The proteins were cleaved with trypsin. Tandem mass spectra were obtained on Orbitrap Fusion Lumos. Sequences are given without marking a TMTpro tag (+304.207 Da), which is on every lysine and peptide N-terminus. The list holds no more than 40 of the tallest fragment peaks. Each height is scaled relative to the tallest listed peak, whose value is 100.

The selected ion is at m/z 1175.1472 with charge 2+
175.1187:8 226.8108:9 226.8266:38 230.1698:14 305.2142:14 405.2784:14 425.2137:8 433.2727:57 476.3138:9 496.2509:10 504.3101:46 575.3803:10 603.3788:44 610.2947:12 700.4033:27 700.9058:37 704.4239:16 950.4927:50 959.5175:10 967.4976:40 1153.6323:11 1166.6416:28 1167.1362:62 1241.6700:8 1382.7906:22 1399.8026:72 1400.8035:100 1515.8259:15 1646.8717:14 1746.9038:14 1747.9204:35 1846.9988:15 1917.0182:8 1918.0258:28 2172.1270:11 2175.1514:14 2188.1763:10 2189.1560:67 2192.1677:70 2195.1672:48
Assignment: QAVTMDKPFLNAYSR (99%)
Modifications: only the fixed ones | Molecular formula: C93[13C]14H171N23[15N]4O29S | Calculated mass: 2348.2808 Da | Precursor neutral mass: 2348.280 Da
Fragment ions:
1400.8035: y9 13C
1399.8026: y9
1167.1362: p-NH3^2 13C
433.2727: b1
950.4927: b6
504.3101: b2
603.3788: b3
967.4976: y8
700.9058: y9^2 13C
1166.6416: p-NH3^2
700.4033: y9^2
1382.7906: b7
704.4239: b4
405.2784: a1
305.2142: cleaved tag
1746.9038: y12
610.2947: y5
496.2509: y4
575.3803: a3
476.3138: a2
1917.0182: y14
175.1187: y1
425.2137: y3